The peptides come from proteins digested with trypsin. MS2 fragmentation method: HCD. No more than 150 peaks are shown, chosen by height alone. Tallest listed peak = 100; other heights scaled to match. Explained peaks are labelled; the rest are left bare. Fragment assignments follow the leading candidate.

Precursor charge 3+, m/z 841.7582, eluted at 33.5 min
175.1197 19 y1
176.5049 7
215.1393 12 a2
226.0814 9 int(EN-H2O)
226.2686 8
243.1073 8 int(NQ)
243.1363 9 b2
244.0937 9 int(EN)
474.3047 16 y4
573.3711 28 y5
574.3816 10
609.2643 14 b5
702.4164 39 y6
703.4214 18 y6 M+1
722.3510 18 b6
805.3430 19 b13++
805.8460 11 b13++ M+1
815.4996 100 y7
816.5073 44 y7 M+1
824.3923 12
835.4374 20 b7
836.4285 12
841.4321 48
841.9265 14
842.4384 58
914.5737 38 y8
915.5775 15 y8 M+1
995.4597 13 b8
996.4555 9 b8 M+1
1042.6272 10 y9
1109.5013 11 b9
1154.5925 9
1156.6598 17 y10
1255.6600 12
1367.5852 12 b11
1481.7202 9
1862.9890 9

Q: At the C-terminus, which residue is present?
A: Residue: arginine (R).

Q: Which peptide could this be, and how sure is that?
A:
- IENDHIIC[Carbamidomethyl]NEENQVLEVSLVR [0.99]

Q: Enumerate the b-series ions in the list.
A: b2, b5, b6, b7, b8, b9, b11 and b13.

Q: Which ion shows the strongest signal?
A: The annotation at m/z 815.4996 is y7, which stands for the last 7 residues (LEVSLVR), charge 1+.

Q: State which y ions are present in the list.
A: y1, y4, y5, y6, y7, y8, y9 and y10.

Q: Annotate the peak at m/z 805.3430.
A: m/z 805.3430, ion b13++, the first 13 residues (IENDHIICNEENQ), charge 2+.